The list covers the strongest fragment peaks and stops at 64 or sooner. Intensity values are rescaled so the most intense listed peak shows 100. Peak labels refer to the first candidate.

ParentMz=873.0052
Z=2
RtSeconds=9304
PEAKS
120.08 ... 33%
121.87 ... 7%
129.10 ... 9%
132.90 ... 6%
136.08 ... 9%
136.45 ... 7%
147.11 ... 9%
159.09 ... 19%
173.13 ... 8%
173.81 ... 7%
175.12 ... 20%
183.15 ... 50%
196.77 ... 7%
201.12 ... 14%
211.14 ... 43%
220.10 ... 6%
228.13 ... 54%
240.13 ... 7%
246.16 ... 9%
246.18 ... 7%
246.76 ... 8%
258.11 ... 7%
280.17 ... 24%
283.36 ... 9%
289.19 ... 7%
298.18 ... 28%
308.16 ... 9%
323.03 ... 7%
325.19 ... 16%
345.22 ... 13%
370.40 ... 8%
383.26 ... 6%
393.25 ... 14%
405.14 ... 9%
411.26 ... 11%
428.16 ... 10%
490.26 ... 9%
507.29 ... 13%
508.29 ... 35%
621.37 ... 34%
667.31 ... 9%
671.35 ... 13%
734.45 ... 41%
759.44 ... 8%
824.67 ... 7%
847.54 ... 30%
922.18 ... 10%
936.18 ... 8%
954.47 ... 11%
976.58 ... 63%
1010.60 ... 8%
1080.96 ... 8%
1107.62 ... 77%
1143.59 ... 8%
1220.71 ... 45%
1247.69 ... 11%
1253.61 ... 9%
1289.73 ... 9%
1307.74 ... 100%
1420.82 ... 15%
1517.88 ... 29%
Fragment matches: {"1307.74": "y11", "1107.62": "y9", "976.58": "y8", "228.13": "b2", "183.15": "int(PL-28)", "1220.71": "y10", "211.14": "int(PL)", "734.45": "y6", "508.29": "y4", "621.37": "y5", "847.54": "y7", "1517.88": "y13", "298.18": "int(PLS)", "280.17": "int(PLS-18)", "175.12": "y1", "325.19": "b3", "1420.82": "y12", "201.12": "int(LS)", "671.35": "int(PLSLME)", "345.22": "y3", "507.29": "b5-18", "411.26": "int(PLSL)", "246.16": "y2", "308.16": "b3-17", "136.08": "immonium Y", "1289.73": "y11-18", "759.44": "y13(2+)", "173.13": "int(LS-28)"}
Peptide matches:
* INPLSLMEIILYVAR: 0.99
Modified residues: none
Theoretical neutral mass: 1743.9957 Da
Explained intensity: 73%
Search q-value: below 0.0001
Measured neutral mass: 1743.996 Da

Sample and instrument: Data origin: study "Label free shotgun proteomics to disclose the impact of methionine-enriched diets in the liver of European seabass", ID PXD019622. Origin (species): Dicentrarchus labrax. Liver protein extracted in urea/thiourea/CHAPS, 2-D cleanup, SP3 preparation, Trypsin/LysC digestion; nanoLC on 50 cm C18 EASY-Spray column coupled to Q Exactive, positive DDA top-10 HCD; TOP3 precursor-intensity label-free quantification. Recorded for this sample: material: liver; time: 85 days of feeding. The proteins were cleaved with trypsin. Acquisition instrument: Q Exactive.